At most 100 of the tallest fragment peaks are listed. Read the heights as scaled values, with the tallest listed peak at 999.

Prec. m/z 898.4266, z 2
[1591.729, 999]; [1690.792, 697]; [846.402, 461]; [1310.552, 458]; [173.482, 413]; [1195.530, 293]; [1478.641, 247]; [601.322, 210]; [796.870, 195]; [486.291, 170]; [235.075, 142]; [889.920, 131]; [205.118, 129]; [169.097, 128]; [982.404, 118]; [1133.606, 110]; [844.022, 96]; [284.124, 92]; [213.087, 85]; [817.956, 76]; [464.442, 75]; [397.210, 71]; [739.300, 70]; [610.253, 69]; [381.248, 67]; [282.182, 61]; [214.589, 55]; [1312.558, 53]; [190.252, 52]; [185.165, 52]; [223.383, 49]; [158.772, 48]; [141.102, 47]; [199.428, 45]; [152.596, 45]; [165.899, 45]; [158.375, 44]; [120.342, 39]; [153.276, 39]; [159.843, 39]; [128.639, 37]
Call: SM[+15.9949]LDFENQTLDPAIVS - confident, 99%
Modified residues: oxidation on M2; Error: +2.3 ppm; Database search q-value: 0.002; Protein match: Caprin-1 (CAPRIN1, Q14444); Position in protein: 376-391; Precursor neutral mass: 1794.839 Da; Residues the ladder does not order: S1-M2, L3-F5, N7-L10, P12-A13
Labelled peaks:
y2+	205.118
y5+	486.291
y6+	601.322
b2+	235.075
b5+	610.253
b6+	739.300
b10+	1195.530
b11+	1310.552
b13+	1478.641
b14+	1591.729
b15+	1690.792
parent-NH3++	889.920
int(PA-CO)	141.102
int(PA)	169.097
int(DP)	213.087
int(PAI)	282.182
int(DPA)	284.124
int(PAIV)	381.248
int(LDPA)	397.210

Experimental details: organism=Homo sapiens. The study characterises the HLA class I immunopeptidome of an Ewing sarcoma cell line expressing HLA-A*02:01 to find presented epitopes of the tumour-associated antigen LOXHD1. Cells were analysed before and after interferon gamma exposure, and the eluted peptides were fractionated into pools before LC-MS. Recorded for this sample: run type: fraction series; strain: SK-N-MC expressing HLA-A*02:01; material: cells; health: Ewing sarcoma; treatment: untreated; extract: HLA class I peptides (bb7.2 immunoprecipitation); fraction: 4. Digestion enzyme: none used. Mass spectrometer used: Orbitrap Fusion.